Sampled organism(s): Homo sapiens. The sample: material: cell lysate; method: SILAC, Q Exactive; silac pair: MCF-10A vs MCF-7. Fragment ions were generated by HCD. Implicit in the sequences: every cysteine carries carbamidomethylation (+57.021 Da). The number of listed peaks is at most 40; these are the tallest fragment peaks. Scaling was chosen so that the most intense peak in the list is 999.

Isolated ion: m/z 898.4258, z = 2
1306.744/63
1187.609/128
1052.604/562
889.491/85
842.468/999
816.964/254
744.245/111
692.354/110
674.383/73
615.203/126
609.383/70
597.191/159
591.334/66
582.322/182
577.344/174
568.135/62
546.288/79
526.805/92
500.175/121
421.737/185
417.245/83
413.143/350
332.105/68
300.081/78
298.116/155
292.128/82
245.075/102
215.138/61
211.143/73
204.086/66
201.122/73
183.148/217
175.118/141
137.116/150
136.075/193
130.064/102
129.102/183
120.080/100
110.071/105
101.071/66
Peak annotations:
mz,ion
175.118,y1+
417.245,y3+
546.288,y4+
674.383,y5+
842.468,y7+
421.737,y7++
1052.604,y9+
526.805,y9++
591.334,y10++
692.354,y12++
298.116,b2+
413.143,b3+
500.175,b4+
615.203,b5+
744.245,b6+
582.322,y10-H2O++
597.191,b5-H2O+
183.148,internal PI-CO
211.143,internal PI
245.075,internal DE
332.105,internal SDE
101.071,Imm-Q
Ranked matches:
  (-17.03)-QWDSDEPIPAKELER | very high, 99%
Modified residues: cyclisation to pyroglutamate on the N-terminus
Formula: C79H118N20O28
Monoisotopic mass: 1794.8424 Da
Explained intensity: 67%
Protein match: Glyoxylate reductase/hydroxypyruvate reductase (GRHPR, Q9UBQ7)
Position in protein: 33-47
Observed mass: 1794.837 Da